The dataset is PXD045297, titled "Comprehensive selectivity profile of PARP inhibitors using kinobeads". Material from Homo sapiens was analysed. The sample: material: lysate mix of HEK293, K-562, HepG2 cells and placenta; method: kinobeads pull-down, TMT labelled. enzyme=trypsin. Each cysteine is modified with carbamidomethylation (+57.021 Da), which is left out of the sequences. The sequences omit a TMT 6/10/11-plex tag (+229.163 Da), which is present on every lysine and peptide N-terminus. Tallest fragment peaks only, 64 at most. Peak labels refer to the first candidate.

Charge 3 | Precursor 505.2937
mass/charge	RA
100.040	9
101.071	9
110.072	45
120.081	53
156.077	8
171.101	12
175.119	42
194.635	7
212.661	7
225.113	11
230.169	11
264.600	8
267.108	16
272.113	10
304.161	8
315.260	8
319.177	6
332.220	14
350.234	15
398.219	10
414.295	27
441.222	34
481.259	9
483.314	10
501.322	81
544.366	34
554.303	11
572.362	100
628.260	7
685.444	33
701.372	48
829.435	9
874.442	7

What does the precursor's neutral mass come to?
(m/z − 1.00728) × 3 = 1512.859 Da.

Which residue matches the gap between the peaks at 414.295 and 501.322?
The two peaks differ by 87.027; this matches serine (S), residue mass 87.032.

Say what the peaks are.
y1 175.12, y2 304.16, y3 441.22, y4 554.30, y5 701.37, y6 829.44, b2 414.30, b3 501.32, b4 572.36, b5 685.44, b3-H2O 483.31, a1 315.26, a4 544.37, int. HE 267.11, int. FLH 398.22, immonium Q 101.07, immonium H 110.07, immonium F 120.08, whole tag 230.17

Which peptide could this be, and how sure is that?
1) LASALQFLHER | 0.99

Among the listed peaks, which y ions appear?
y1, y2, y3, y4, y5 and y6.

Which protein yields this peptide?
Serine/threonine-protein kinase ULK3 (ULK3, Q6PHR2), residues 121 to 131.

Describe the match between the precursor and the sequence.
Taking 505.2945 as the calculated m/z, the error equals -1.5 ppm.

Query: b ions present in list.
b2, b3, b4 and b5.